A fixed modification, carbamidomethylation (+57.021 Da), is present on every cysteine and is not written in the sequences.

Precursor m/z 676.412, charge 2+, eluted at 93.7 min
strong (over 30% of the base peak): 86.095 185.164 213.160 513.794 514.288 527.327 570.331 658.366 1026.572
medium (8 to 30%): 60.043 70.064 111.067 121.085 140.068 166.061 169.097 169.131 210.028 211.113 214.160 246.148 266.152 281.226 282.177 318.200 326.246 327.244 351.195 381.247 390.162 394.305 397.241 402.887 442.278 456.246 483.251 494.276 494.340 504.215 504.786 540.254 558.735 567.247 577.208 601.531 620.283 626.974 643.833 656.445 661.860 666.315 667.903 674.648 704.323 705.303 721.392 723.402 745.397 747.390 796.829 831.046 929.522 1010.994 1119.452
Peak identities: immonium P at 70.064; immonium L/I at 86.095; int PA at 169.097; a2 at 185.164; b2 at 213.160; b3 at 326.246; b5 at 494.340; y10-H2O++ at 504.786; y10++ at 513.794; y5 at 527.327; y11++ at 570.331; y6 at 658.366; p-NH3++ at 667.903; y7 at 745.397; y9 at 929.522; y10 at 1026.572
Interpretation: VLLPALSMPIAAR
Estimated confidence: 99%
Theoretical neutral mass: 1350.8057 Da | Matched intensity: 46% | Bond coverage: 7 of 12 | Source protein: 1,4-dihydroxy-2-naphthoate octaprenyltransferase (menA, I3R4S4) | Location: 260-272 | Species: Haloferax mediterranei | Measured neutral mass: 1350.809 Da | Peptide ends: one end was not made by the enzyme | Order not fixed by the main ion series: V1-L2, P9-R13

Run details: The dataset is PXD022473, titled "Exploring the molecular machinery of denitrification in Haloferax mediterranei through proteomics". Taxonomy: Haloferax mediterranei ATCC 33500. The study characterises the membrane proteome of the haloarchaeon Haloferax mediterranei grown anaerobically with nitrate (denitrifying conditions). Membranes were solubilised with Triton X-100 into micelles, which were enriched for denitrification enzymes by two anion-exchange chromatography steps, and the crude extract and eluates were analysed by LC-MS/MS. Experimental condition: strain: R-4 (ATCC 33500); material: membrane fraction (detergent micelles); genotype: wild type; treatment: anaerobic with 50 mM nitrate (denitrifying); time: 6 days anaerobic incubation; medium: 20% salt water with 0.5% yeast extract; extract: Triton X-100 solubilised membrane proteins; method: reversed-phase peptide LC, positive ESI QTOF, Auto MS/MS. Proteins were proteolysed with trypsin. Fragment ions were generated by CID.